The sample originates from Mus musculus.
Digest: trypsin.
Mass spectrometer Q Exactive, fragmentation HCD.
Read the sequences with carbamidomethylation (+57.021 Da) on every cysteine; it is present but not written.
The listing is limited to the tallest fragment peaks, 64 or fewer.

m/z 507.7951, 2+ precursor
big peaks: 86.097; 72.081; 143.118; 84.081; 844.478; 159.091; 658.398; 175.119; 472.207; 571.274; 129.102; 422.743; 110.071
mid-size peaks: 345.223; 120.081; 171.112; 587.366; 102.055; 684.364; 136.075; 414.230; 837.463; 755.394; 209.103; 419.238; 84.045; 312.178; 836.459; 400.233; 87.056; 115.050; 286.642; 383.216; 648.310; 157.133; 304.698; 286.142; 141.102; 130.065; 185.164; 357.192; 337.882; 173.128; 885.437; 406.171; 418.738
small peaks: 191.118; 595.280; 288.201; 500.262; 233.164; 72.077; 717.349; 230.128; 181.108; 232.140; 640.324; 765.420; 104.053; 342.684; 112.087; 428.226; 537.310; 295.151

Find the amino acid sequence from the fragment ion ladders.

Precursor (2+) at m/z 507.7951: neutral mass 1013.576 Da.

We read the y series from the C-terminus, starting from water plus a proton (19.018):
y1 175.119: +156.101 = R
y2 288.201: +113.082 = L/I
y3 345.223: +57.022 = G
y ion 587.366: +242.143 = a gap (could be E + L/I, or K + N, in either order)
y ion 658.398: +71.032 = A
y ion 844.478: +186.080 = W
Remaining mass between the last y ion and MH+: 170.10 = a gap (could be A + V, or G + L/I, in either order)

In the b series, reading runs from the N-terminus and begins at a proton (1.007):
b2 171.112: +170.105 = a gap (could be A + V, or G + L/I, in either order)
b3 357.192: +186.080 = W
b4 428.226: +71.034 = A

That gives {170.105}WA{242.143}GLR; these steps do not settle the rest. Mass does not tell L from I, so L stands for either.

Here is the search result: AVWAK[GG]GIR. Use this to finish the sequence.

170.105: AV, 170.106 by calculation
242.143: K[GG], 242.138 by calculation
Peptide mass: 1013.577 Da (calculated).

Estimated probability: 99%
Labelled peaks: y_1 175.119, y_2 288.201, y_3 345.223, y_4 587.366, y_5 658.398, y_6 844.478, y_6 2+ 422.743, b_2 171.112, b_3 357.192, b_4 428.226, y_6-NH3 2+ 414.230, a_2 143.118, a_4 400.233, internal WAK[GG] 500.262, imm. V 72.081, imm. L/I 86.097, imm. R-NH3 112.087, imm. W 159.091
Apparently also in the isolation window: KLHASVEALVCHR/3 at m/z 507.28, with y_2 312.178, y_3 472.207, b_5 537.310, y_4 571.274, y_5 684.364, y_6 755.394, b_7 765.420, b_8 836.459